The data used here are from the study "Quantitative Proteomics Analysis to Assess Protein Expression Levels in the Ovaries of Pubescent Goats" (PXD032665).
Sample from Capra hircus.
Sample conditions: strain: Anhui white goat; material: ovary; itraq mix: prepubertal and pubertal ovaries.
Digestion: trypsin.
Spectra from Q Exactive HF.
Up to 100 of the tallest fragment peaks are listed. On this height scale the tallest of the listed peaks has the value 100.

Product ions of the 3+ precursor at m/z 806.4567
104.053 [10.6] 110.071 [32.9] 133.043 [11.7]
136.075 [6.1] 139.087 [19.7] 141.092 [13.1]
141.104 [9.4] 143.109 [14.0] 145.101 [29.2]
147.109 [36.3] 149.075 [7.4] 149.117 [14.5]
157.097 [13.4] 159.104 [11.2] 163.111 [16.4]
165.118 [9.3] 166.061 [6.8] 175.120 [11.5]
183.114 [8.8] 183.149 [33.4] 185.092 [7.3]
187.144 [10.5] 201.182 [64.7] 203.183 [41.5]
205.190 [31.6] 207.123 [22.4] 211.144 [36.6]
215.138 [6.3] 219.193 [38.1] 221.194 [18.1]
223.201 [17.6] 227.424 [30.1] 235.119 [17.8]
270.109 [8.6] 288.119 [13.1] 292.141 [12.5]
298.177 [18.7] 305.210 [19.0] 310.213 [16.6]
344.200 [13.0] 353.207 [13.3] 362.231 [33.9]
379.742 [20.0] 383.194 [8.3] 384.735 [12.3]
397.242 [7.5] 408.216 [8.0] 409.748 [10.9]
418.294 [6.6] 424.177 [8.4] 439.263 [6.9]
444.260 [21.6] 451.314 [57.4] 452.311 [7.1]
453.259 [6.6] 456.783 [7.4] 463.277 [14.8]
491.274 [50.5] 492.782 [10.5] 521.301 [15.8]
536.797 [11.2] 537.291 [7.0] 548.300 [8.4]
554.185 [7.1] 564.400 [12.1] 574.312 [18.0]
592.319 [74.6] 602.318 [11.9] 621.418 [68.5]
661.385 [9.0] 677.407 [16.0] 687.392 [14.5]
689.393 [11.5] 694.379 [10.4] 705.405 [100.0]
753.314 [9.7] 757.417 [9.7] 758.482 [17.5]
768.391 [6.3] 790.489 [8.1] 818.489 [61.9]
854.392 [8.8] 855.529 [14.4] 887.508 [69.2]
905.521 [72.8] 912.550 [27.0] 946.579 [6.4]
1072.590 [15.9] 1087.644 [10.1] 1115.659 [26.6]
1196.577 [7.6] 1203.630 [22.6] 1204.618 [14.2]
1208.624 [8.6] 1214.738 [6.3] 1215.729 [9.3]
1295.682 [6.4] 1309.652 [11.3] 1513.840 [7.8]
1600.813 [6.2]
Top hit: [iTRAQ8plex]-GETLLSPLVMC[Carbamidomethyl]GPHGLK[iTRAQ8plex] - 0.99
Chemical formula: C93[13C]14H181N27[15N]2O29S2
Theoretical neutral mass: 2416.3432 Da
Share of listed intensity explained: 59%
Bond coverage: 15 of 16
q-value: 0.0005
Precursor neutral mass: 2416.348 Da
Residues whose order the peaks leave open: P7-L8
Fragment ions:
  104.05 imm M
  110.07 imm H
  133.04 imm C(cam)
  157.10 SP-28 internal
  183.15 PL-28 internal
  185.09 SP internal
  187.14 TL-28 internal
  207.12 PH-28 internal
  211.14 PL internal
  215.14 TL internal
  235.12 PH internal
  292.14 GPH internal
  298.18 LSP internal
  305.21 whole tag
  310.21 PLV internal
  344.20 LVM internal
  362.23 b1
  379.74 y4^2
  397.24 SPLV internal
  451.31 y1
  456.78 y6^2
  463.28 a2
  491.27 b2
  536.80 y7^2
  564.40 y2
  574.31 b3-18
  592.32 b3
  602.32 y8^2
  621.42 y3
  677.41 a4
  687.39 b4-18
  705.41 b4
  758.48 y4
  790.49 a5
  818.49 b5
  855.53 y5
  887.51 b6-18
  905.52 b6
  912.55 y6
  1072.59 y7
  1115.66 b8
  1203.63 y8
  1214.74 b9